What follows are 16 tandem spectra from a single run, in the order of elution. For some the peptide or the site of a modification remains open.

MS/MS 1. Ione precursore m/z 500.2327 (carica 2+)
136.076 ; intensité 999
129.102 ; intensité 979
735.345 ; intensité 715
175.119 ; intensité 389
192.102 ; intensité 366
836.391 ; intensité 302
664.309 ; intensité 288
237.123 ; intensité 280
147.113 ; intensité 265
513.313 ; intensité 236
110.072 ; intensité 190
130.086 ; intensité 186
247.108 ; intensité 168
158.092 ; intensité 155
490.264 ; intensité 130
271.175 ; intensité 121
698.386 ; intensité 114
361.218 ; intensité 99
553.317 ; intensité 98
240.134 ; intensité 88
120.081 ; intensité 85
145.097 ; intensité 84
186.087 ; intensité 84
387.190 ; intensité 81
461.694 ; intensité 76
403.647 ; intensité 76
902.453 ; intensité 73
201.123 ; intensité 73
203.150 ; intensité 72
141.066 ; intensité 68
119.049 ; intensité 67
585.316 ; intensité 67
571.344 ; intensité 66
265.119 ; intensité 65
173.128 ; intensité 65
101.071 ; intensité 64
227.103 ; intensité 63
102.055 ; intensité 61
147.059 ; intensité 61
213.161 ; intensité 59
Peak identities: {"y1 +R": 175.119, "y3 +SV": 361.218, "y4 +E": 490.264, "y5 +C[+71.0371]": 664.309, "y6 +A": 735.345, "y7 +T": 836.391, "b2 +YT": 265.119, "y1-NH3": 158.092, "b2-H2O": 247.108, "a2": 237.123, "immonium E": 102.055, "immonium Y": 136.076}
Top candidate: YTAC[+71.0371]ESVR
ID confidence: probable

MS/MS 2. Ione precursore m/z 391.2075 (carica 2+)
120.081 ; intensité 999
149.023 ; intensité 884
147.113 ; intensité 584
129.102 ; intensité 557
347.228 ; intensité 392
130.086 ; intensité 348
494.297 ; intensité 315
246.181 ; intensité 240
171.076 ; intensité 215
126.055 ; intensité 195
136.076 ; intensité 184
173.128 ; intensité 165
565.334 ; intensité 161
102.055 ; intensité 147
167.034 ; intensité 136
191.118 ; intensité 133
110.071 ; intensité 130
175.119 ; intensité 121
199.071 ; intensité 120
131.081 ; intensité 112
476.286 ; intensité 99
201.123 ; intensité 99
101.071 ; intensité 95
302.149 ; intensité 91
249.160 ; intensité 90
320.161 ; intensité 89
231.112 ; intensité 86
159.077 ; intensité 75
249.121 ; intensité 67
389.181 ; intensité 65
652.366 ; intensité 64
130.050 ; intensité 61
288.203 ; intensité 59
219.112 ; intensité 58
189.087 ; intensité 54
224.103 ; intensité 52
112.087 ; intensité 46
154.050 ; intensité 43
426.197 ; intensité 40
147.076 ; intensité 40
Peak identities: {"y1 +K": 147.113, "y2 +V": 246.181, "y3 +T": 347.228, "y4 +F": 494.297, "y5 +A": 565.334, "y6 +S": 652.366, "y1-H2O": 129.102, "y1-NH3": 130.086, "y4-H2O": 476.286, "b2-H2O": 199.071, "a1": 102.055, "a2": 189.087, "int SA-CO": 131.081, "int SA": 159.077, "int TV-CO": 173.128, "int AF-CO": 191.118, "int TV": 201.123, "int AF": 219.112, "int FT-H2O": 231.112, "int FT": 249.121, "int AFT-H2O": 302.149, "int AFT": 320.161, "immonium F": 120.081}
Top candidate: ESAFTVK
ID confidence: confident

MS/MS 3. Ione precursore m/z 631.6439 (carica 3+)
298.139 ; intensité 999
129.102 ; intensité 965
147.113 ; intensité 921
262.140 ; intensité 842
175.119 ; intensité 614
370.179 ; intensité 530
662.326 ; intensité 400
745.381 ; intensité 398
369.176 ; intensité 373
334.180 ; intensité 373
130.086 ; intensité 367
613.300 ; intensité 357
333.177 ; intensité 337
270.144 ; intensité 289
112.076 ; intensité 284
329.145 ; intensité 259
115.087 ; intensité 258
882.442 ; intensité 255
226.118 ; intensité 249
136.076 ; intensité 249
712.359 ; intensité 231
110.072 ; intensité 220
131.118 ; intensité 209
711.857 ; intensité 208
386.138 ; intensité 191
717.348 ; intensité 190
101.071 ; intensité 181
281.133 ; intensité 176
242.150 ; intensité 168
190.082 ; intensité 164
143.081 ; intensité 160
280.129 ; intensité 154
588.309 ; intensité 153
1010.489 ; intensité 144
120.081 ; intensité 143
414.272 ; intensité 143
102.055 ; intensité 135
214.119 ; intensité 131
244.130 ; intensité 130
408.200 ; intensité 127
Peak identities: {"y1 +R": 175.119, "y5": 588.309, "y6 +E": 717.348, "b7++": 408.200, "y15-H2O++": 882.442, "immonium Q": 101.071, "immonium E": 102.055, "immonium H": 110.072}
Top candidate: (pyro)-QHRPGQQM(ox)TLEIQGDR
ID confidence: probable

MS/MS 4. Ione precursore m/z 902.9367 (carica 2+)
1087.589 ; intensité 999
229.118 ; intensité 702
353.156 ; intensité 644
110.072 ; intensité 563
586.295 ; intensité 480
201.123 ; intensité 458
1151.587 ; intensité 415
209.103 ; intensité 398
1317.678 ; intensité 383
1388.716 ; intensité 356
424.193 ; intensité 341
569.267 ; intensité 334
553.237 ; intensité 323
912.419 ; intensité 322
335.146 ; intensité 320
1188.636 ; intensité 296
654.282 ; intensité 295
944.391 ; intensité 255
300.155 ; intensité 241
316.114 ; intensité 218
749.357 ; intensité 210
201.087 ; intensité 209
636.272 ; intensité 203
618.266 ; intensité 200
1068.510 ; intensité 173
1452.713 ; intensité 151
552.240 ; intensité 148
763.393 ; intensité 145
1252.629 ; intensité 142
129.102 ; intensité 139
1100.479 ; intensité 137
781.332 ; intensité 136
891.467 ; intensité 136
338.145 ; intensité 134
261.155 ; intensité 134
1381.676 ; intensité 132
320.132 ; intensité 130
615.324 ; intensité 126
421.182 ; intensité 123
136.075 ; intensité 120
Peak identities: {"y11": 1151.587, "y12 +T": 1252.629, "y13 +E": 1381.676, "y14 +A": 1452.713, "b3 +SQH": 353.156, "b4 +A": 424.193, "b5 +E": 553.237, "b6 +T": 654.282, "y7-CH4SO": 615.324, "y9-CH4SO": 891.467, "y11-CH4SO": 1087.589, "y12-CH4SO": 1188.636, "y13-CH4SO": 1317.678, "y14-CH4SO": 1388.716, "b3-H2O": 335.146, "b6-H2O": 636.272, "int HAE-H2O": 320.132, "int HAE": 338.145, "immonium H": 110.072, "immonium Y": 136.075}
Top candidate: SQHAETPVYLGATAGM(ox)R
ID confidence: probable

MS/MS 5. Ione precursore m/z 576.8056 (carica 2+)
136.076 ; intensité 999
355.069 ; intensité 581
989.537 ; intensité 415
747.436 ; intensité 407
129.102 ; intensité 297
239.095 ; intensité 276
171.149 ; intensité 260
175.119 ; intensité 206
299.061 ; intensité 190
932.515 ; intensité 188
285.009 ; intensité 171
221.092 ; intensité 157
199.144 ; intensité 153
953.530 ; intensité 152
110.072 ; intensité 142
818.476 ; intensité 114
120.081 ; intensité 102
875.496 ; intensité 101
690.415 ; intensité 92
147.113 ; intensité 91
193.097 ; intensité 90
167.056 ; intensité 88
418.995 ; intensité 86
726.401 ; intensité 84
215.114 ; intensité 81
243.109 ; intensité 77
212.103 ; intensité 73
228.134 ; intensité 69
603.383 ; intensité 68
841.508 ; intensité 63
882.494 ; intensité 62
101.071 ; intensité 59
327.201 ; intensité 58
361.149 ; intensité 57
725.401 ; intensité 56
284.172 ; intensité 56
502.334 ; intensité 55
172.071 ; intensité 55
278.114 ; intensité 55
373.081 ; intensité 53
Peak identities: {"y1 +R": 175.119, "y4 +LTI": 502.334, "y5 +T": 603.383, "y6 +S": 690.415, "y7 +G": 747.436, "y8 +A": 818.476, "y9 +G": 875.496, "y10 +G": 932.515, "y11 +G": 989.537, "b2 +YG": 221.092, "b3 +G": 278.114, "a2": 193.097, "int GGG": 172.071, "int GGGA": 243.109, "immonium Y": 136.076}
Top candidate: YGGGAGSTLTIR
ID confidence: confident

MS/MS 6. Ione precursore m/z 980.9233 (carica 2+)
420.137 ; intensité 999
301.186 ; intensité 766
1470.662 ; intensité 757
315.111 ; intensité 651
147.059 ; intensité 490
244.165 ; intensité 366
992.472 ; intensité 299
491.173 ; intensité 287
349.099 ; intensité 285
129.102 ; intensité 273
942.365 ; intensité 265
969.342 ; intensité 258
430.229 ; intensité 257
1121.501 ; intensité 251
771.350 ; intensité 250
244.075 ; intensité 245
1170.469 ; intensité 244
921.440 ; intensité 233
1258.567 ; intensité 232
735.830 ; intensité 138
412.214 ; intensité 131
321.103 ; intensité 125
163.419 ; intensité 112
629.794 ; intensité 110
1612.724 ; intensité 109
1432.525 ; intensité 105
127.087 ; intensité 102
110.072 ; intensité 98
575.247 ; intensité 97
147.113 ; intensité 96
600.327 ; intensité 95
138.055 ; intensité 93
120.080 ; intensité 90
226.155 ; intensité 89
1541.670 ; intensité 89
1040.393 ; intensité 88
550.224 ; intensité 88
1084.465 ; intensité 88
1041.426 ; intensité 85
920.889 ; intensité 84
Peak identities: {"y1 +K": 147.113, "y2 +P": 244.165, "y3 +G": 301.186, "y4 +E": 430.229, "y6 +AV": 600.327, "y8 +C[+71.0371]F": 921.440, "y9 +A": 992.472, "y10 +E": 1121.501, "y11 +H": 1258.567, "y11++": 629.794, "y13 +PD": 1470.662, "y13++": 735.830, "y14 +A": 1541.670, "y14++": 771.350, "y15 +A": 1612.724, "b2 +C[+71.0371]C[+71.0371]": 349.099, "b3 +A": 420.137, "b4 +A": 491.173, "b8": 969.342, "b9 +A": 1040.393, "b12 +C[+71.0371]FA": 1432.525, "y1-H2O": 129.102, "y2-H2O": 226.155, "y4-H2O": 412.214, "a1": 147.059, "a2": 321.103, "int PDHEA": 550.224, "immonium H": 110.072, "immonium F": 120.080}
Top candidate: C[+71.0371]C[+71.0371]AAPDHEAC[+71.0371]FAVEGPK
ID confidence: probable

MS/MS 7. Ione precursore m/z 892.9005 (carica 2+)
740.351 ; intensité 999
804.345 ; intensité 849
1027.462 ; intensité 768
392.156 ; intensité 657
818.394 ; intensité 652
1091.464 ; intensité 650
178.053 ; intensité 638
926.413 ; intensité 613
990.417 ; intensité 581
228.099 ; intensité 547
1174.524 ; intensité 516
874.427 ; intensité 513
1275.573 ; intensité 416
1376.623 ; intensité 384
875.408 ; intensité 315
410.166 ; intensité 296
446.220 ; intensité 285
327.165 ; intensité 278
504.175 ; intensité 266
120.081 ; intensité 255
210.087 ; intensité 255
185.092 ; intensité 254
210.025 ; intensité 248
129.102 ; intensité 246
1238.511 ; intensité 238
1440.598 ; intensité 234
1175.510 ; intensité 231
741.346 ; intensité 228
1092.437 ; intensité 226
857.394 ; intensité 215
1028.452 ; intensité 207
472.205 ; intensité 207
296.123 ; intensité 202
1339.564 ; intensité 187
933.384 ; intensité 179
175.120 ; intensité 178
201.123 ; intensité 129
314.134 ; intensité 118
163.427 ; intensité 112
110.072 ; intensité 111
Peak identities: {"y1 +R": 175.120, "y6": 804.345, "y7 +E": 933.384, "y8 +G": 990.417, "y9 +T": 1091.464, "y10 +F": 1238.511, "y12 +TT": 1440.598, "y15++ +SSV": 857.394, "b5": 446.220, "b13": 1339.564, "y8-CH4SO": 926.413, "y9-CH4SO": 1027.462, "y11-CH4SO": 1275.573, "y12-CH4SO": 1376.623, "b3-H2O": 228.099, "b4-H2O": 327.165, "b12-H2O": 1174.524, "b12-NH3": 1175.510, "immonium F": 120.081}
Top candidate: ASSVTTFTGEPNM[+15.9949]C[+71.0371]PR
ID confidence: probable

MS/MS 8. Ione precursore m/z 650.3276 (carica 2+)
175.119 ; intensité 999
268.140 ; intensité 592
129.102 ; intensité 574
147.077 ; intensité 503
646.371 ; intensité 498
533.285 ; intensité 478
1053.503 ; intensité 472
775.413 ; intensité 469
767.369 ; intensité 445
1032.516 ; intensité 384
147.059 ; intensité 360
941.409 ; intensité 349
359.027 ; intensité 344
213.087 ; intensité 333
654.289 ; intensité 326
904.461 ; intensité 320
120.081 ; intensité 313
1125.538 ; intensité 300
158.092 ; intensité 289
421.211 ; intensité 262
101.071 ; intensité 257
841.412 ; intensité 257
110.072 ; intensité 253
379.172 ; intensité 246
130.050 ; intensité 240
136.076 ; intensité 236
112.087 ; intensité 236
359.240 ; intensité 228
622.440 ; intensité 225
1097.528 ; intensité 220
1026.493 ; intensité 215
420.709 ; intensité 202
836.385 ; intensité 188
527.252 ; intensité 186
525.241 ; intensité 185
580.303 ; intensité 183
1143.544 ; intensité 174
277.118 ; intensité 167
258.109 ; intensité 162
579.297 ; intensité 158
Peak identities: {"y1 +R": 175.119, "y3 +LA": 359.240, "y4 +C[+71.0371]": 533.285, "y5 +L": 646.371, "y6 +E": 775.413, "y7 +E": 904.461, "y8 +Q": 1032.516, "b2 +[-17.0265]-QR": 268.140, "b4 +QE": 525.241, "b5 +E": 654.289, "b6 +L": 767.369, "b7 +C[+71.0371]": 941.409, "b9 +LA": 1125.538, "y1-NH3": 158.092, "b3-NH3": 379.172, "int QE": 258.109, "immonium Q": 101.071, "immonium R-NH3": 112.087}
Top candidate: [-17.0265]-QRQEELC[+71.0371]LAR
ID confidence: probable

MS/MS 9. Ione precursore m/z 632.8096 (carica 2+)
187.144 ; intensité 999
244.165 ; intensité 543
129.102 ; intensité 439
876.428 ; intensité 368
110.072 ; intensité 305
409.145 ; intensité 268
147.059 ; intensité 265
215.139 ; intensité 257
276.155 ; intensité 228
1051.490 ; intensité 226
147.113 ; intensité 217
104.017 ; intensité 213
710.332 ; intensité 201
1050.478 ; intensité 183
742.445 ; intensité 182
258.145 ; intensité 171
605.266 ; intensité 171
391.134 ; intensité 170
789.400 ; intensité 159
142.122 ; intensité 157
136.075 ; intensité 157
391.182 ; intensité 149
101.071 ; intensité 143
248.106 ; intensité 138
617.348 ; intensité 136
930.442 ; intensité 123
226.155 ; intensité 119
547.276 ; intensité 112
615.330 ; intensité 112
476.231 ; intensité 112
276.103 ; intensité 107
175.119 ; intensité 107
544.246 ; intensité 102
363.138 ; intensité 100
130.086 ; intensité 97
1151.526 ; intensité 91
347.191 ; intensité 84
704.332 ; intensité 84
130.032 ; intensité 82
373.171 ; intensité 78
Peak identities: {"y1 +K": 147.113, "y2 +E": 276.155, "y3 +D": 391.182, "y5 +LL": 617.348, "y7 +GD": 789.400, "y8 +S": 876.428, "y9 +C[+71.0371]": 1050.478, "y10 +T": 1151.526, "b2 +IT": 215.139, "y1-H2O": 129.102, "y1-NH3": 130.086, "y2-H2O": 258.145, "y3-H2O": 373.171, "a2": 187.144, "y9 iso1": 1051.490}
Top candidate: ITC[+71.0371]SGDLLDEK
ID confidence: probable

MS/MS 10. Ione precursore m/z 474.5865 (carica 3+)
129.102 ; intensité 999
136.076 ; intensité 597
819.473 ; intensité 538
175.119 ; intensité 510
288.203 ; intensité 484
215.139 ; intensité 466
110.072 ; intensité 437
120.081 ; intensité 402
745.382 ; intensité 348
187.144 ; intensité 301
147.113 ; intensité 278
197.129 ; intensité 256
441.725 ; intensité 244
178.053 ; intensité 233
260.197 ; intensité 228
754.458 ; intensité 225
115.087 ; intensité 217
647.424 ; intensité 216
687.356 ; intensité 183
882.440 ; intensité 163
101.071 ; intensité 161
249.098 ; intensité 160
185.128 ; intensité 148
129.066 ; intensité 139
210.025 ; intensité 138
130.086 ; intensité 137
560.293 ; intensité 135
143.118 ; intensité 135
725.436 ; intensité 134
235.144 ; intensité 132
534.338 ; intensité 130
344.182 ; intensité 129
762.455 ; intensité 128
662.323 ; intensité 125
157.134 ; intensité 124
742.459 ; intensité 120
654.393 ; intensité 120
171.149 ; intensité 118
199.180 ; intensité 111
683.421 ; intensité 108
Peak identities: {"y4++": 235.144, "b7": 882.440, "b7++": 441.725, "immonium Q": 101.071, "immonium H": 110.072}
Top candidate: KSHQARC[+71.0371]AQPKP
ID confidence: possible
Likely co-fragmented peptide: KGDIFLVR, 2+, precursor 474.29. Ions: y1 175.119, y4 534.338, y5 647.424, y6 762.455, y7 819.473

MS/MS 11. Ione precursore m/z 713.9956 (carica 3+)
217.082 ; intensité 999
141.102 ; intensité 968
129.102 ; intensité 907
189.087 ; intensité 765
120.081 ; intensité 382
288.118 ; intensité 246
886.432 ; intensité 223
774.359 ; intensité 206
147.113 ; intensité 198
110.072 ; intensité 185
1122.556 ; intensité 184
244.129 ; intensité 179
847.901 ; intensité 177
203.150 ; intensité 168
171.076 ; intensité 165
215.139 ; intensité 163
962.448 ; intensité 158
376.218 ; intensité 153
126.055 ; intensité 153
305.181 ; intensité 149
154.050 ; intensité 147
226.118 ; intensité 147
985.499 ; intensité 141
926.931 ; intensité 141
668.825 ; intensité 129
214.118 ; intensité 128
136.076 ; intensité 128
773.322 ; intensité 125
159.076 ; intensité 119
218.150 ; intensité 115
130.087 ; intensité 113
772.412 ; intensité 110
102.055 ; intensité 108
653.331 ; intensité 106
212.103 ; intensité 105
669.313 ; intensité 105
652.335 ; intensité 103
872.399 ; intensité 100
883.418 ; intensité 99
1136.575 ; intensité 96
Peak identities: {"y1 +K": 147.113, "y2 +A": 218.150, "y3 +S": 305.181, "y4 +A": 376.218, "y6 +FE": 652.335, "y8 +AY": 886.432, "y9 +V": 985.499, "y10 +H": 1122.556, "y14++": 774.359, "y15++ +F": 847.901, "y16++ +A": 883.418, "y17++ +S": 926.931, "y18++ +A": 962.448, "b2 +SE": 217.082, "b3 +A": 288.118, "y1-H2O": 129.102, "y1-NH3": 130.087, "y5-H2O++": 244.129, "a2": 189.087, "int AS": 159.076, "immonium E": 102.055, "immonium H": 110.072, "immonium F": 120.081, "immonium Y": 136.076}
Top candidate: SEASAFSNSHHVAYFEASAK
ID confidence: confident

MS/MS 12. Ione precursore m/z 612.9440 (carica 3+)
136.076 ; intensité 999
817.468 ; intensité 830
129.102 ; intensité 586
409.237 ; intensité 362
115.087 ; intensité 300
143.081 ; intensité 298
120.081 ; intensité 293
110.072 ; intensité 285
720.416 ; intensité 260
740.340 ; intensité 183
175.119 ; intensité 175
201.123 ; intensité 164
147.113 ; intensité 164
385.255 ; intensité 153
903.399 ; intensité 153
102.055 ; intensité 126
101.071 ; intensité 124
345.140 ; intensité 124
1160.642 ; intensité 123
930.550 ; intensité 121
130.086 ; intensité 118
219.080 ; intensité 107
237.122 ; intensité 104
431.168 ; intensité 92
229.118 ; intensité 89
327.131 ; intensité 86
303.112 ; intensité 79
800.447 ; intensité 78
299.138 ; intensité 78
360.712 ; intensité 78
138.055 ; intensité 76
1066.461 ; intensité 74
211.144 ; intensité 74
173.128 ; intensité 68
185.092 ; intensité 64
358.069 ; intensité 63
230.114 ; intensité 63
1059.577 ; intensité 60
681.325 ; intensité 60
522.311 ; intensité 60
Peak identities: {"y1 +K": 147.113, "y5": 740.340, "y6 +Y": 903.399, "y7 +Y": 1066.461, "b2 +VE": 229.118, "y1-H2O": 129.102, "y1-NH3": 130.086, "a2": 201.123, "int C[+71.0371]QQ": 431.168, "immonium Q": 101.071, "immonium E": 102.055, "immonium Y": 136.076}
Top candidate: VEAEDAGVYYC[+71.0371]QQYK
ID confidence: probable

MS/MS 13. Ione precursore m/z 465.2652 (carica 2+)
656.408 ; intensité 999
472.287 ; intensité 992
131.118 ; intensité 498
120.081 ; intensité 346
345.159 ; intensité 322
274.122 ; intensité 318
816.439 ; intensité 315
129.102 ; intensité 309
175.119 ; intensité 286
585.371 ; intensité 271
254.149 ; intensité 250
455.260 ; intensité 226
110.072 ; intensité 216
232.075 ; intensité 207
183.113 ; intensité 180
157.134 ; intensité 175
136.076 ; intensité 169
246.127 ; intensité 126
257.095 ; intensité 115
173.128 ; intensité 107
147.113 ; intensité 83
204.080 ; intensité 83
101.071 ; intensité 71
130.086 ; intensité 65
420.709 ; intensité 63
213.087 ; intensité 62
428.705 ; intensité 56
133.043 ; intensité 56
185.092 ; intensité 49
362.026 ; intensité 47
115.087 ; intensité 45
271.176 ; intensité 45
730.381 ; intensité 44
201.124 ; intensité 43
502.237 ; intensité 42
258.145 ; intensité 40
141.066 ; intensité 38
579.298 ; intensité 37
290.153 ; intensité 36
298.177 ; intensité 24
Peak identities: {"y1 +R": 175.119, "y4 +IPS": 472.287, "y5 +I": 585.371, "y6 +A": 656.408, "b2 +VC[+71.0371]": 274.122, "b3 +A": 345.159, "y4-NH3": 455.260, "a2": 246.127, "int PS": 185.092, "int IPS": 298.177}
Top candidate: VC[+71.0371]AIIPSR
ID confidence: probable

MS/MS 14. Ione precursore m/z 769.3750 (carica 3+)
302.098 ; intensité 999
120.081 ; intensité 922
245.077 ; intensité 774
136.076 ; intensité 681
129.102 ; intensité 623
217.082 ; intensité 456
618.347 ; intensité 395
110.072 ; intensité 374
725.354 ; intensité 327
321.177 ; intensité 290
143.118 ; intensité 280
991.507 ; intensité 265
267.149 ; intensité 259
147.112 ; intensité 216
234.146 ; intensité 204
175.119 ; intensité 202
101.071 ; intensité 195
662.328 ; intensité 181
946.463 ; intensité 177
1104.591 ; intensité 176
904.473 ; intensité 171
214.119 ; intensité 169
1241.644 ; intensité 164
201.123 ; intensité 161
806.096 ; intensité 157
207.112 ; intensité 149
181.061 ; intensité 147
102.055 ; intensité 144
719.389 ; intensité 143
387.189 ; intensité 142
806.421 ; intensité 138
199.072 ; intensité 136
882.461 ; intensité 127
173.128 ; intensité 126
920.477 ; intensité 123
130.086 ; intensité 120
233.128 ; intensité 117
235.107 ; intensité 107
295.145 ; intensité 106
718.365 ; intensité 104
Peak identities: {"y1 +K": 147.112, "y2 +S": 234.146, "y3 +S": 321.177, "y6 +PSI": 618.347, "y7 +T": 719.389, "y9 +GQ": 904.473, "y10 +S": 991.507, "y11 +L": 1104.591, "y12 +H": 1241.644, "y17++": 946.463, "b2 +DE": 245.077, "b3 +G": 302.098, "y1-H2O": 129.102, "y1-NH3": 130.086, "a2": 217.082, "int LS-CO": 173.128, "int LS": 201.123, "int YA-CO": 207.112, "int YA": 235.107, "immonium Q": 101.071, "immonium E": 102.055, "immonium H": 110.072, "immonium Y": 136.076}
Top candidate: DEGIYAC[+71.0371]ELHLSGQTPSISSK
ID confidence: probable

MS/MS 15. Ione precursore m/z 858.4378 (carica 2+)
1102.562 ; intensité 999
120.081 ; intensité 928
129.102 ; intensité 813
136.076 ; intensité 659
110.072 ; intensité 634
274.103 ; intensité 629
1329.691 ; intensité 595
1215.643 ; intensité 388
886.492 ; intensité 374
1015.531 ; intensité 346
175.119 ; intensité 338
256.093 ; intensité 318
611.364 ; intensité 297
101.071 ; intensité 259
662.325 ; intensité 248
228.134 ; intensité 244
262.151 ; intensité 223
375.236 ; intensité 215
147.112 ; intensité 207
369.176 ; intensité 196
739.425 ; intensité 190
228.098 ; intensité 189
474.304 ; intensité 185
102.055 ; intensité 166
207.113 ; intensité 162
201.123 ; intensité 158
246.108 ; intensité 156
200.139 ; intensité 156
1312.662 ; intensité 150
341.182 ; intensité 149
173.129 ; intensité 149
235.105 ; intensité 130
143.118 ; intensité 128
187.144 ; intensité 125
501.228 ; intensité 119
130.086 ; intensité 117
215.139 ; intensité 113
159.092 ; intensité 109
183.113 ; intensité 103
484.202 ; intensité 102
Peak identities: {"y1 +R": 175.119, "y2 +S": 262.151, "y3 +I": 375.236, "y4 +V": 474.304, "y5 +H": 611.364, "y6 +Q": 739.425, "y7 +F": 886.492, "y8 +E": 1015.531, "y9 +S": 1102.562, "y10 +L": 1215.643, "y11 +N": 1329.691, "b3 +DGT": 274.103, "b5 +IN": 501.228, "y11-NH3": 1312.662, "b3-H2O": 256.093, "b4-H2O": 369.176, "b5-NH3": 484.202, "b12-H2O++": 662.325, "a3": 246.108, "int LS-CO": 173.129, "int LS-H2O": 183.113, "int TI-CO": 187.144, "int IN-CO": 200.139, "int LS": 201.123, "int TI": 215.139, "int IN": 228.134, "immonium Q": 101.071, "immonium E": 102.055, "immonium H": 110.072, "immonium F": 120.081}
Top candidate: DGTINLSEFQHVISR
ID confidence: confident

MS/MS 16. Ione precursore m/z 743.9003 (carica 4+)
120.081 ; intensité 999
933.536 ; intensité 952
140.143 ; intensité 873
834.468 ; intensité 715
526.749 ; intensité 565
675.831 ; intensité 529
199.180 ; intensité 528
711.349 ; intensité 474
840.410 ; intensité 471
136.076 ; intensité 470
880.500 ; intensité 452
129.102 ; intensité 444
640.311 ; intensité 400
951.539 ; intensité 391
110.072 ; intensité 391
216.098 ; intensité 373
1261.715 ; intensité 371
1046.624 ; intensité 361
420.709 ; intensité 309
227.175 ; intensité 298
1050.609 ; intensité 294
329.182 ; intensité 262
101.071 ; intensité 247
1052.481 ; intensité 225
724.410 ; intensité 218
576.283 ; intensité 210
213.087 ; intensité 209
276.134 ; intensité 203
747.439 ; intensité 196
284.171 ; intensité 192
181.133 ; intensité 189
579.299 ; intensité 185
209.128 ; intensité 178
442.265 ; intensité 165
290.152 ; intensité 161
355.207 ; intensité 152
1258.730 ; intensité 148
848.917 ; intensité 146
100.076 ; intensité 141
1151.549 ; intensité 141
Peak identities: {"y2 +HK": 284.171, "y3 +A": 355.207, "y7": 724.410, "y9 +GV": 880.500, "y10 +A": 951.539, "y11 +V": 1050.609, "b5": 579.299, "b5++": 290.152, "b7 +FN": 840.410, "b7++": 420.709, "y1-H2O": 129.102, "immonium Q": 101.071, "immonium H": 110.072, "immonium F": 120.081}
Top candidate: RLGHDFNPNVQAAFQKVVAGVANALAHK
ID confidence: probable

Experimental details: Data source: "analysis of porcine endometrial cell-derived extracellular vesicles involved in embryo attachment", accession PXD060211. Organism: Sus scrofa domesticus. Recorded for this sample: strain: primary endometrial cells; material: extracellular vesicles from cell culture medium; medium: DMEM without fetal bovine serum. Cleaved with trypsin. Instrument: Q Exactive.